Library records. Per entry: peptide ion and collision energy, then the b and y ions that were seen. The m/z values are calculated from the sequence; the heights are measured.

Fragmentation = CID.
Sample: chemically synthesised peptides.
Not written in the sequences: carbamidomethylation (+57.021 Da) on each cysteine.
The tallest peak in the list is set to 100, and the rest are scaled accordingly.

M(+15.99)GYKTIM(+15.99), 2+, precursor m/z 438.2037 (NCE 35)
166.053 = 65 y1
205.064 = 12 b2
279.137 = 12 y2
368.127 = 23 b3
380.185 = 27 y3
496.222 = 4 b4
508.280 = 35 y4
597.270 = 8 b5
671.343 = 23 y5
710.354 = 100 b6
728.365 = 19 y6

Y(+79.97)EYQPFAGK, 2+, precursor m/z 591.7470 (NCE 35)
204.134 = 6 y2
275.171 = 5 y3
373.080 = 29 b2
422.240 = 2 y4
519.293 = 100 y5
536.143 = 20 b3
647.351 = 18 y6
664.201 = 42 b4
761.254 = 1 b5
810.414 = 35 y7
908.323 = 6 b6
939.457 = 1 y8
979.360 = 15 b7
1036.381 = 2 b8

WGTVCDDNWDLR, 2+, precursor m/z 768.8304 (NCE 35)
244.108 = 4 b2
288.203 = 38 y2
345.156 = 18 b3
403.230 = 17 y3
444.224 = 6 b4
467.207 = 1 y7^2
547.222 = 10 y8^2
589.309 = 10 y4
596.756 = 5 y9^2
604.255 = 1 b5
647.280 = 5 y10^2
675.791 = 5 y11^2
703.352 = 20 y5
719.282 = 8 b6
818.379 = 20 y6
834.309 = 10 b7
933.406 = 34 y7
948.352 = 3 b8
1093.437 = 100 y8
1134.431 = 3 b9
1192.505 = 21 y9
1249.458 = 43 b10
1293.553 = 8 y10
1350.574 = 8 y11
1362.542 = 2 b11

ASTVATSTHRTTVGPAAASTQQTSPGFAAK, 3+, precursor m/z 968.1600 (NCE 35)
289.187 = 4 y3
295.668 = 2 y6^2
359.193 = 4 b4
389.708 = 2 y8^2
430.230 = 3 b5
436.255 = 4 y4
453.738 = 2 y9^2
493.277 = 7 y5
506.762 = 4 b10^2
517.767 = 2 y10^2
531.277 = 4 b6
557.286 = 4 b11^2
568.291 = 3 y11^2
590.330 = 53 y6
607.810 = 9 b12^2
618.309 = 3 b7
647.325 = 2 y13^2
657.344 = 21 b13^2
677.362 = 31 y7
682.844 = 4 y14^2
685.855 = 14 b14^2
718.362 = 2 y15^2
719.357 = 4 b8
734.381 = 10 b15^2
766.889 = 26 y16^2
769.900 = 27 b16^2
778.409 = 37 y8
795.400 = 28 y17^2
805.418 = 92 b17^2
840.937 = 100 b18^2
844.934 = 8 y18^2
856.416 = 15 b9
884.453 = 45 b19^2
895.458 = 14 y19^2
906.468 = 32 y9
934.977 = 25 b20^2
945.981 = 12 y20^2
999.006 = 32 b21^2
1012.517 = 10 b10
1024.032 = 11 y21^2
1034.526 = 21 y10
1063.035 = 51 b22^2
1092.561 = 40 y22^2
1113.565 = 34 b11
1135.574 = 45 y11
1143.085 = 19 y23^2
1157.075 = 54 b24^2
1186.601 = 48 y24^2
1205.601 = 4 b25^2
1214.612 = 13 b12
1222.606 = 52 y12
1234.112 = 9 b26^2
1237.125 = 61 y25^2
1272.644 = 55 y26^2
1293.643 = 40 y13
1307.646 = 25 b27^2
1313.681 = 35 b13
1322.178 = 3 y27^2
1343.165 = 22 b28^2
1364.680 = 15 y14
1370.702 = 17 b14
1372.702 = 6 y28^2
1378.684 = 28 b29^2
1435.718 = 2 y15
1532.770 = 16 y16
1589.792 = 21 y17
1609.829 = 3 b17
1680.866 = 3 b18
1688.860 = 2 y18
1789.908 = 2 y19

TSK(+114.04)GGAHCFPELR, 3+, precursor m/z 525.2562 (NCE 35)
175.119 = 8 y1
189.087 = 7 b2
216.116 = 1 b3^2
244.627 = 1 b4^2
257.653 = 3 y4^2
288.203 = 32 y2
331.187 = 2 y5^2
377.186 = 10 b7^2
411.202 = 6 y6^2
417.246 = 5 y3
431.225 = 17 b3
457.201 = 11 b8^2
479.732 = 17 y7^2
488.246 = 15 b4
514.298 = 54 y4
543.761 = 7 y9^2
545.268 = 3 b5
572.272 = 71 y10^2
579.261 = 3 b10^2
616.305 = 6 b6
643.783 = 35 b11^2
661.367 = 21 y5
693.341 = 100 y11^2
700.325 = 4 b12^2
736.857 = 24 y12^2
753.364 = 3 b7
821.397 = 11 y6
1060.463 = 2 b9

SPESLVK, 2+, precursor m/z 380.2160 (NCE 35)
147.113 = 3 y1
185.092 = 17 b2
288.174 = 10 y5^2
336.700 = 100 y6^2
575.340 = 67 y5
613.319 = 2 b6
672.393 = 6 y6

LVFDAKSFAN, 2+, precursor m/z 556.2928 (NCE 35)
204.098 = 2 y2
213.160 = 19 b2
360.228 = 3 b3
438.198 = 4 y4
450.217 = 20 y8^2
454.747 = 1 b8^2
475.255 = 6 b4
490.266 = 3 b9^2
499.751 = 3 y9^2
546.292 = 12 b5
566.293 = 7 y5
637.330 = 9 y6
674.387 = 4 b6
752.357 = 16 y7
761.419 = 1 b7
899.426 = 100 y8
908.488 = 5 b8
979.525 = 14 b9
998.494 = 2 y9

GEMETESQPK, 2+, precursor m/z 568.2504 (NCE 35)
187.071 = 9 b2
244.166 = 42 y2
318.112 = 9 b3
372.224 = 20 y3
447.154 = 20 b4
459.256 = 33 y4
475.218 = 100 y8^2
539.740 = 2 y9^2
548.202 = 15 b5
588.299 = 24 y5
677.245 = 16 b6
689.346 = 56 y6
764.277 = 16 b7
818.389 = 36 y7
892.335 = 55 b8
949.430 = 27 y8
989.388 = 5 b9

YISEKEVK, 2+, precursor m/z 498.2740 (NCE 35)
147.113 = 1 y1
246.181 = 18 y2
277.155 = 12 b2
360.200 = 9 y6^2
364.187 = 2 b3
375.224 = 3 y3
416.742 = 10 y7^2
425.221 = 5 b7^2
503.319 = 1 y4
621.324 = 5 b5
632.361 = 5 y5
719.393 = 100 y6
750.367 = 34 b6
832.477 = 4 y7
849.435 = 8 b7

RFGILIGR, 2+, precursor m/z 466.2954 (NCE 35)
175.119 = 24 y1
232.140 = 5 y2
286.200 = 2 y5^2
304.177 = 4 b2
314.711 = 2 y6^2
345.224 = 8 y3
350.729 = 4 b6^2
361.198 = 2 b3
379.240 = 8 b7^2
388.245 = 8 y7^2
458.309 = 100 y4
474.282 = 6 b4
571.393 = 12 y5
587.366 = 17 b5
628.414 = 1 y6
700.450 = 20 b6
757.472 = 17 b7
775.482 = 10 y7

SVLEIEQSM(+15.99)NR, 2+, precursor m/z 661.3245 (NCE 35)
187.108 = 2 b2
289.162 = 13 y2
300.192 = 14 b3
429.234 = 36 b4
436.197 = 23 y3
447.211 = 4 y7^2
511.732 = 6 y8^2
523.229 = 72 y4
542.318 = 39 b5
568.274 = 100 y9^2
617.808 = 3 y10^2
651.288 = 55 y5
671.361 = 9 b6
780.331 = 83 y6
799.420 = 28 b7
886.452 = 9 b8
893.415 = 52 y7
1022.457 = 27 y8
1033.487 = 11 b9
1135.541 = 8 y9
1147.530 = 5 b10

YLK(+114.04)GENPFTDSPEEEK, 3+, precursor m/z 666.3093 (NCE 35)
276.155 = 5 y2
277.155 = 15 b2
316.150 = 4 y5^2
359.666 = 4 y6^2
405.198 = 5 y3
410.203 = 2 b6^2
458.730 = 23 b7^2
467.704 = 8 y8^2
519.293 = 31 b3
532.264 = 82 b8^2
534.241 = 2 y4
576.314 = 4 b4
582.788 = 54 b9^2
589.764 = 56 y10^2
631.293 = 39 y5
640.301 = 31 b10^2
646.786 = 14 y11^2
683.817 = 22 b11^2
705.357 = 17 b5
718.325 = 29 y6
732.344 = 6 b12^2
739.818 = 15 y13^2
796.865 = 5 b13^2
819.400 = 41 b6
833.352 = 59 y7
860.887 = 56 y14^2
861.386 = 89 b14^2
916.452 = 11 b7
917.429 = 14 y15^2
925.908 = 8 b15^2
934.400 = 100 y8
1063.521 = 9 b8
1081.468 = 5 y9
1178.521 = 1 y10
1279.595 = 1 b10

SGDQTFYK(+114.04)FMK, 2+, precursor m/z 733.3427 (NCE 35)
260.088 = 11 b3
278.153 = 11 y2
388.146 = 11 b4
415.715 = 1 y5^2
425.222 = 43 y3
489.194 = 23 b5
521.235 = 5 b8^2
539.773 = 2 y7^2
594.770 = 21 b9^2
603.802 = 19 y8^2
636.262 = 12 b6
660.290 = 5 b10^2
661.316 = 23 y9^2
667.360 = 70 y4
689.827 = 11 y10^2
799.326 = 11 b7
830.423 = 100 y5
977.491 = 93 y6
1041.464 = 29 b8
1078.539 = 65 y7
1188.532 = 14 b9
1206.598 = 4 y8
1319.573 = 25 b10
1321.625 = 1 y9

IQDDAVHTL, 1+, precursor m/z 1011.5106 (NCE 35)
370.208 = 18 y3
469.277 = 3 y4
540.314 = 6 y5
543.241 = 2 b5
642.309 = 6 b6
655.341 = 10 y6
770.368 = 8 y7
779.368 = 80 b7
880.416 = 100 b8
898.427 = 11 y8